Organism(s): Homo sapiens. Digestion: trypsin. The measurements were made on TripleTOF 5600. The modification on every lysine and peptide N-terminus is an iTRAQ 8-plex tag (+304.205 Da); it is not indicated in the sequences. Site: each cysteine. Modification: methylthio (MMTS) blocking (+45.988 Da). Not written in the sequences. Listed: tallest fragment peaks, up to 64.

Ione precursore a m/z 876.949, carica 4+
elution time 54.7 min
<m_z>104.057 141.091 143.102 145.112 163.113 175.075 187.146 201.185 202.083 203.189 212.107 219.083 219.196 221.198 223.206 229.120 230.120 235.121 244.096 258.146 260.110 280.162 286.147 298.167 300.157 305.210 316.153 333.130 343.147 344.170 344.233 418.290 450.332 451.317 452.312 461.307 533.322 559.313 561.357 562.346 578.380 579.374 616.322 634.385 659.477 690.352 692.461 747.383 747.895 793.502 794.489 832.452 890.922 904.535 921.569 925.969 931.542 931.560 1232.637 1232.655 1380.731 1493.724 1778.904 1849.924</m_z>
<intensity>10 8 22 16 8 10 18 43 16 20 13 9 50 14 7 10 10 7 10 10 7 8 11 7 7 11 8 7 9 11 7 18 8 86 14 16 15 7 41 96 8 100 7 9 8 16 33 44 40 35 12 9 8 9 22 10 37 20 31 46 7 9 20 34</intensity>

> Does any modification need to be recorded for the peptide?
No modification to report.

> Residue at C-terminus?
Lysine [K].

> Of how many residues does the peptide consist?
26 residues.

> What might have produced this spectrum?
RLLEDGEDFNLGDALDSSNSMQTIQK
Probability correct: 0.99
Alternative assignments: none

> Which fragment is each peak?
202.083 int(SN), 229.120 int(LD), 300.157 int(DAL), 305.210 intact tag, 451.317 y1+, 461.307 b1+, 559.313 b7++, 562.346 y2-NH3+, 579.374 y2+, 659.477 a3+, 690.352 b9++, 692.461 y3+, 747.383 b10++, 793.502 y4+, 904.535 y5-NH3+, 921.569 y5+, 931.560 b5+, 1232.637 b8+, 1493.724 b10+, 1778.904 b13+, 1849.924 b14+

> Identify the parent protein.
Keratin, type I cytoskeletal 18 (KRT18, P05783), residues 382 to 407.

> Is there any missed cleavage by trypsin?
Cleavage did not occur after R1; the total is 1.